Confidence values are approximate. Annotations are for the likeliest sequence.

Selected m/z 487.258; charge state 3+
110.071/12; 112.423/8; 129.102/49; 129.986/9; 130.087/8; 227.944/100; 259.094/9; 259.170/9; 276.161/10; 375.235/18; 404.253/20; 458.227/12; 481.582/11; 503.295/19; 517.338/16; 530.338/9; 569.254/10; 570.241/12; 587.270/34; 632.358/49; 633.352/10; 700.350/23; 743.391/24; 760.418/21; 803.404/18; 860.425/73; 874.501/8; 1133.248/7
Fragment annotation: 129.102 -> y1-H2O, 130.087 -> y1-NH3, 259.094 -> int. EE, 259.170 -> y4++, 404.253 -> y3, 458.227 -> b4, 481.582 -> parent-NH3+++, 517.338 -> y4, 569.254 -> b5-H2O, 570.241 -> b5-NH3, 587.270 -> b5, 632.358 -> y5, 700.350 -> b6, 743.391 -> y6-NH3, 760.418 -> y6
Call: KAEEELQDIKEK - 99%
Share of listed intensity explained: 51%

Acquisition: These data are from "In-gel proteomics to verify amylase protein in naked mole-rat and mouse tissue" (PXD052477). Species listed for the study: Mus musculus and Heterocephalus glaber. Sample details: extract: in-gel tryptic digest. The sample was digested using trypsin. Fragmentation was carried out by HCD, with Orbitrap Exploris 480 as the instrument.